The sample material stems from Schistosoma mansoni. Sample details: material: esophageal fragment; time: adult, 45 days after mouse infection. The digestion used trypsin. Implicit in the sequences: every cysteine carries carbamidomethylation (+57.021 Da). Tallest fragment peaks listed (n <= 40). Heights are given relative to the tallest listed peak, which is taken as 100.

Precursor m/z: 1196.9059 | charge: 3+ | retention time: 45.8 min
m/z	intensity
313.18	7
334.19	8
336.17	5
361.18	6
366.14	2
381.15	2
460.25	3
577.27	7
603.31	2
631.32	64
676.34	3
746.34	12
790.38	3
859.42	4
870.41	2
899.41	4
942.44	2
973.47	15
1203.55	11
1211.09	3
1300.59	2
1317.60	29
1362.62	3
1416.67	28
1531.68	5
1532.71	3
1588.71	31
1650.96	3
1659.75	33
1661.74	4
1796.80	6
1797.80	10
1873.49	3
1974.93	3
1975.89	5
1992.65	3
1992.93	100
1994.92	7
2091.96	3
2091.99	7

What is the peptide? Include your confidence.
IQANNNNTGQNNLTVPVHAGDVNTENLDGNVEGR (prob. 0.99)

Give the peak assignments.
mz,ion
313.18,b3
334.19,internal PVH
361.18,y3
381.15,internal HAGD
460.25,y4
577.27,internal PVHAGD
631.32,y6
746.34,y7
859.42,y8
870.41,b8
973.47,y9
1203.55,y11
1300.59,y12-NH3
1317.60,y12
1416.67,y13
1531.68,y14
1588.71,y15
1659.75,y16
1796.80,y17
1797.80,y17 iso1
1974.93,y19-H2O
1975.89,y19-NH3
1992.93,y19
2091.99,y20